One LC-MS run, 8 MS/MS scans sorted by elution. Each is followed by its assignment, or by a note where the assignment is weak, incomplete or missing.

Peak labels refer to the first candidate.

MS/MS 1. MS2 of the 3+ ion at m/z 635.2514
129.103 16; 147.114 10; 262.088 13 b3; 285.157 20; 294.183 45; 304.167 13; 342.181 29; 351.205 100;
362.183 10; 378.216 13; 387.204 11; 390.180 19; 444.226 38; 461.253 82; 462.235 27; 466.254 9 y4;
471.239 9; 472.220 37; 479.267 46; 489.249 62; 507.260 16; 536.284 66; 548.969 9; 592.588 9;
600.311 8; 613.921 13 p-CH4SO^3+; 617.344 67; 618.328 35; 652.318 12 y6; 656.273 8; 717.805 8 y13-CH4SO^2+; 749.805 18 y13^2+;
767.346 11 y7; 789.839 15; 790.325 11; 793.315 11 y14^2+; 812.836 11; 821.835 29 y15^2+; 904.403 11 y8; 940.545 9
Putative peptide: GGM(ox)GSGMMQM(ox)HDGEGPHR 35%; or GGM(ox)GSGMM(ox)QMHDGEGPHR 30%; or GGM(ox)GSGM(ox)MQMHDGEGPHR 25%
Protein: Zinc resistance-associated protein homolog (DVU_3384, Q725P0)
Taxon: Nitratidesulfovibrio vulgaris

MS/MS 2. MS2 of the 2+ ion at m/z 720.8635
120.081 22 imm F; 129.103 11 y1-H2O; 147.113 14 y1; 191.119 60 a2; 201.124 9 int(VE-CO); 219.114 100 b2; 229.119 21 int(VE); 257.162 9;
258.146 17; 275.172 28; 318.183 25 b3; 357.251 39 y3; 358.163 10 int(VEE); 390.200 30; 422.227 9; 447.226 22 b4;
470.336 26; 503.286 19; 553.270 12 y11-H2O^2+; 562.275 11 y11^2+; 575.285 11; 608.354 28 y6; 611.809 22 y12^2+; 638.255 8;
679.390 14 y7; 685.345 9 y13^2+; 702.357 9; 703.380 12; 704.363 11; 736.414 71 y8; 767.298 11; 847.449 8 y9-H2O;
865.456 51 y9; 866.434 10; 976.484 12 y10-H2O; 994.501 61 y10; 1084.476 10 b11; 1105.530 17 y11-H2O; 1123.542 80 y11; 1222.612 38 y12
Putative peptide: AFVEEEGAGGHPIK 99%
Mods: none
Protein: Oxidoreductase, FAD/iron-sulfur cluster-binding domain protein (DVU_3071, Q726N5)
Taxon: Nitratidesulfovibrio vulgaris

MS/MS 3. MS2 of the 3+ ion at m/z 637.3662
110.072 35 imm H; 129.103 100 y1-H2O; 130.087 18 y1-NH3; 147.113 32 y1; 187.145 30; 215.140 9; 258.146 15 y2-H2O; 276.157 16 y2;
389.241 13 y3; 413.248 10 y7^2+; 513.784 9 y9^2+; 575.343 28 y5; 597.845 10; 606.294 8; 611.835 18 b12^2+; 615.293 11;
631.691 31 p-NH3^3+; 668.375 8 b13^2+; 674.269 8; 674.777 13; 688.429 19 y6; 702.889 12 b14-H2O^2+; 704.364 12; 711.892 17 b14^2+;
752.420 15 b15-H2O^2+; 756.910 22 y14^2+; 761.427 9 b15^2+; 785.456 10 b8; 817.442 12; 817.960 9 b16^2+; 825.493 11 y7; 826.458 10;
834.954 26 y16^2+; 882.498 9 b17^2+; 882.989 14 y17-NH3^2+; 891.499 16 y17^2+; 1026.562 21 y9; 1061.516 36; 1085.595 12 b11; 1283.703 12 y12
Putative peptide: KLGVTQGTVSNHISVLEK 99%
Mods: none
Protein: Transcriptional regulator, LysR Family Member (MMP1712, Q6LWJ7)
Taxon: Methanococcus maripaludis

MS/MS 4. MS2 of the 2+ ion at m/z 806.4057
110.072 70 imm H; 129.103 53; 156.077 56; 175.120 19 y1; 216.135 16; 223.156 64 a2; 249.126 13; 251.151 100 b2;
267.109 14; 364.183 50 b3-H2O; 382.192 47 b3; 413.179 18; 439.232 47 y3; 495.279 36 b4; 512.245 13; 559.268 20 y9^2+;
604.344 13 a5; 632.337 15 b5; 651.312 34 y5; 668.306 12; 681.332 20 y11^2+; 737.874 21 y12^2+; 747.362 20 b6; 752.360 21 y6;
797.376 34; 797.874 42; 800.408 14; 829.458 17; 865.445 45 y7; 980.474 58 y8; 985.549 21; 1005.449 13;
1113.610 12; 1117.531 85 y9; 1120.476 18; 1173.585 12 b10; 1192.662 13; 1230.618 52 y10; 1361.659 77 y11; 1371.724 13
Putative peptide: HLMLHDLTPDTYR 99%
Mods: none
Protein: Transcriptional regulator, putative (DVU_3080, Q726M6)
Taxon: Nitratidesulfovibrio vulgaris
Further peaks fit a co-eluting peptide: EFSKDGSYWVEQH, charge 2, m/z 806.36; its peaks: 156.08: y1, 413.18: y3, 512.25: y4, 1005.45: y8, 1120.48: y9

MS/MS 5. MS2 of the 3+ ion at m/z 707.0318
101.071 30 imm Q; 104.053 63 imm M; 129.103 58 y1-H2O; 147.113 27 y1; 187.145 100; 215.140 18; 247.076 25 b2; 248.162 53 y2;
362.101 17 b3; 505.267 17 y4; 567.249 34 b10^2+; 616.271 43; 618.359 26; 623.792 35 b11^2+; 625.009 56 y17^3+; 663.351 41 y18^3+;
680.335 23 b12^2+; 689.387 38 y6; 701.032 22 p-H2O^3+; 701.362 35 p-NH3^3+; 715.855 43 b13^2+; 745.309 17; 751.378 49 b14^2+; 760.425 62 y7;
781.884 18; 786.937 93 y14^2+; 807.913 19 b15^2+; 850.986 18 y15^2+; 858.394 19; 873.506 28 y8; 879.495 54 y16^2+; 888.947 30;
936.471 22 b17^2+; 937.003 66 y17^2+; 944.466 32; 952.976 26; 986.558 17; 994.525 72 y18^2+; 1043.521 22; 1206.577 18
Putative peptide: MDDGKAERTELLAALQETK 99%
Mods: none
Protein: Nickel transport complex, NikM subunit, transmembrane (DVU_2769, Q727T5)
Taxon: Nitratidesulfovibrio vulgaris

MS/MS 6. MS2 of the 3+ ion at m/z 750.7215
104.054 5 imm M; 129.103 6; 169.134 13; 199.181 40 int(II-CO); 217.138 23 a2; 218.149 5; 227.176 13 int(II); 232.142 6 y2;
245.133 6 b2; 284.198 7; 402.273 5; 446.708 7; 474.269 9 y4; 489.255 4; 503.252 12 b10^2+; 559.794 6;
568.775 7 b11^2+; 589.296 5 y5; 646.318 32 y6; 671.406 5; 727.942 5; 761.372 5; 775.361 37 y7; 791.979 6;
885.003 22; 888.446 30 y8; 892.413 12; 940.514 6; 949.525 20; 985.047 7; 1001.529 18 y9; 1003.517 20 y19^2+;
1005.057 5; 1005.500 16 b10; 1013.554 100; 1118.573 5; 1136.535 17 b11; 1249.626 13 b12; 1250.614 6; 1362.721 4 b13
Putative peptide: IMPGIHQNGGMIIIEGDIEGR 99%
Mods: none
Protein: Tungsten-containing formylmethanofuran dehydrogenase 2 subunit C (fwdC, P0CW43)
Taxon: Methanococcus maripaludis

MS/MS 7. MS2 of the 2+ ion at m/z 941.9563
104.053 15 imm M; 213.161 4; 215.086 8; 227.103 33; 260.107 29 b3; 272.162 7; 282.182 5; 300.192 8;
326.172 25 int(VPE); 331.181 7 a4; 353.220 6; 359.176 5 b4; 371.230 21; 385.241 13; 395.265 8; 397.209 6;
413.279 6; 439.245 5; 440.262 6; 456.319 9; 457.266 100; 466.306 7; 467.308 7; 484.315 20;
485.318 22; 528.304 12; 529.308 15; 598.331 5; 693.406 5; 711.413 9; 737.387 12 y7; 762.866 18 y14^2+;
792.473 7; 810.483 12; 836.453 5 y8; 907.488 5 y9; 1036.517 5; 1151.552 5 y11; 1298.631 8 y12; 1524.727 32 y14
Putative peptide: GAMVPEFDEAVFTGEVGK 90%
Mods: none
Protein: Peptidyl-prolyl cis-trans isomerase C (ppiC, Q72C14)
Taxon: Nitratidesulfovibrio vulgaris

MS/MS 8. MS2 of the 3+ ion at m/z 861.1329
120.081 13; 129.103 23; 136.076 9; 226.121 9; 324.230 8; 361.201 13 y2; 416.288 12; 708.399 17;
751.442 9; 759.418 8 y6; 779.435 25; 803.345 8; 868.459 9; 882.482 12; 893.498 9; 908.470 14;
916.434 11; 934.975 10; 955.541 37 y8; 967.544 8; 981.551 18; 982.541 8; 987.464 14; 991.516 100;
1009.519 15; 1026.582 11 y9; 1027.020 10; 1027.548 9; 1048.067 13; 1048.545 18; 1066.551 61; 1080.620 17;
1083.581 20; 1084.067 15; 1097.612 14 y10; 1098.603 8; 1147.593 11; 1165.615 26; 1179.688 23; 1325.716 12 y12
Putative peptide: ASLGLMGIASQLNPMAAPVIGLDWR 90%
Mods: none
Protein: Outer membrane protein beta-barrel domain-containing protein (DVU_0064, Q72FZ9)
Taxon: Nitratidesulfovibrio vulgaris
Further peaks fit a co-eluting peptide: IPLLGQEMVVVKLDTDDDLAIVGTEAYEGVIK, charge 4, m/z 861.72; its peaks: 324.23: b3, 416.29: y4, 708.40: y6, 751.44: b7, 779.44: y7, 882.48: b8, 981.55: b9, 1009.52: y9, 1066.55: y10, 1080.62: b10, 1165.62: y11, 1179.69: b11

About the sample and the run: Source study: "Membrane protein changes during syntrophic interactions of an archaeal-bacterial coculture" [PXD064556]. Organisms in this study: Nitratidesulfovibrio vulgaris str. Hildenborough and Methanococcus maripaludis S2. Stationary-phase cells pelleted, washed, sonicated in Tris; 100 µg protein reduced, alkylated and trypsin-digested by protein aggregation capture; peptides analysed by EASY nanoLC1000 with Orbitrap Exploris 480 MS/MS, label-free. Conditions of this sample: material: whole cells; medium: CCMA medium, anaerobic, 37 °C; time: stationary phase. Digest: trypsin. Instrument: Orbitrap Exploris 480; fragmentation: HCD.